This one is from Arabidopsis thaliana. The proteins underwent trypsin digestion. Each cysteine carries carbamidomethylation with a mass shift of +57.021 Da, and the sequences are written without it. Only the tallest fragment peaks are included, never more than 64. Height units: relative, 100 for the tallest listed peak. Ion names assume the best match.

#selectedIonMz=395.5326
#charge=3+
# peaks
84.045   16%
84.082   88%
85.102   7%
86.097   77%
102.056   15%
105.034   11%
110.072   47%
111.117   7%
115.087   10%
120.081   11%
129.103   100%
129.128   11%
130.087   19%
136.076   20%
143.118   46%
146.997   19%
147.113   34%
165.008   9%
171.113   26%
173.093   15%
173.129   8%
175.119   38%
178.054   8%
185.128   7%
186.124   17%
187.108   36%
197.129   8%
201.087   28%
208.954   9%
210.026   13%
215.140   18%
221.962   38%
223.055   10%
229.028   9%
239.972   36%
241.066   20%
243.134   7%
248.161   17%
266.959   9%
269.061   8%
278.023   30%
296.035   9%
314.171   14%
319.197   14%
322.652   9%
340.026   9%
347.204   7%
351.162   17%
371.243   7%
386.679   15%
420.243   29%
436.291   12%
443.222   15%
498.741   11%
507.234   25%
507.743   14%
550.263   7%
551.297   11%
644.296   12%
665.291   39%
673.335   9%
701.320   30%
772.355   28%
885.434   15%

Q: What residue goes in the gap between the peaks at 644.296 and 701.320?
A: Gap 57.024: glycine (G), residue mass 57.021.

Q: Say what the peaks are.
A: 84.045 [Imm-E-H2O], 86.097 [Imm-L/I], 102.056 [Imm-E], 110.072 [Imm-H], 143.118 [a2], 171.113 [b2], 175.119 [y1], 314.171 [internal-AEL], 322.652 [y5²⁺], 347.204 [y3], 351.162 [y6²⁺], 386.679 [y7²⁺], 443.222 [y8²⁺], 498.741 [y9-H2O²⁺], 507.234 [y4], 507.743 [y9²⁺], 644.296 [y5], 701.320 [y6], 772.355 [y7], 885.434 [y8]

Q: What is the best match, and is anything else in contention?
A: VAELAGHCTAR
ID confidence: near certain, 99%
Runners-up: -

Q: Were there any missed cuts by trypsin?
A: The peptide contains none.

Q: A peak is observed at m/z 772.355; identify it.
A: m/z 772.355 is labelled y7, which refers to the last 7 residues (AGHCTAR), charge 1+.

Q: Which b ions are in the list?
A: b2.